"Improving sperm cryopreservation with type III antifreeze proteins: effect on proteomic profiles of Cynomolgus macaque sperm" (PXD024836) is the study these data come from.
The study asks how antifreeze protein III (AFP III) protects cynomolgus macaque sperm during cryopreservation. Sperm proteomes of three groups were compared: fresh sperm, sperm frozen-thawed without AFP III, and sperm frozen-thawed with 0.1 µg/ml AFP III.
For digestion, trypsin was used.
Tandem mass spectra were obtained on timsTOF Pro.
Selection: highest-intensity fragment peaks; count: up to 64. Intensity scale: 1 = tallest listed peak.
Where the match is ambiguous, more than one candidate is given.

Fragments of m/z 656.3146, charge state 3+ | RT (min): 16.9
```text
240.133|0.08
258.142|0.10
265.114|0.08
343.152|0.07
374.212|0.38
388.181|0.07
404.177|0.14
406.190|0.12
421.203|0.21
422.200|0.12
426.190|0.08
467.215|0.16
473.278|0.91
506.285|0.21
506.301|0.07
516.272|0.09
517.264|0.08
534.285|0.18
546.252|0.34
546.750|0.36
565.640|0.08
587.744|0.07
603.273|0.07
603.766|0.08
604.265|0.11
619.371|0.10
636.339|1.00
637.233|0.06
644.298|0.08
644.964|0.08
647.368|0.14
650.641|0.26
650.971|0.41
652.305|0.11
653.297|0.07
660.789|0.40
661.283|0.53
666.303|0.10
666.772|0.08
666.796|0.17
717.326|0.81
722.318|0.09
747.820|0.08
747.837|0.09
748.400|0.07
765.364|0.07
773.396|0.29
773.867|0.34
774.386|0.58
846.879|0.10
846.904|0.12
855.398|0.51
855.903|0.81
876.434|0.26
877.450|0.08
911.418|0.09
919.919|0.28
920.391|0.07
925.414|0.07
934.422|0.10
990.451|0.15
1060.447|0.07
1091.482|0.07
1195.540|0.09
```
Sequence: KEYILNDTGC[Carbamidomethyl]HYVGAAR, 99%
Formula: C85H131N25O27S; Mass error: -7.5 ppm; Intensity explained: 72%; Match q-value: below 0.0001; Stretches of unproven order: G14-R17
Peaks accounted for: {"240.13": "b2-H2O", "258.14": "b2", "374.21": "y4", "404.18": "b3-NH3", "421.20": "b3", "467.22": "y8(2+)", "473.28": "y5", "516.27": "b4-H2O", "517.26": "b4-NH3", "534.29": "b4", "546.25": "y10(2+)", "546.75": "y10(2+) M+1", "603.77": "y11(2+)", "604.27": "y11(2+) M+1", "619.37": "a5", "636.34": "y6", "647.37": "b5", "650.64": "parent-NH3(3+)", "650.97": "parent-NH3(3+) M+1", "660.79": "y12(2+)", "666.30": "b11(2+)", "717.33": "y13(2+)", "747.84": "b12(2+)", "765.36": "y14-NH3(2+)", "773.40": "y7", "773.87": "y14(2+)", "846.88": "y15-NH3(2+)", "855.40": "y15(2+)", "855.90": "y15(2+) M+1", "876.43": "b7", "911.42": "y16-NH3(2+)", "919.92": "y16(2+)", "990.45": "y9", "1091.48": "y10"}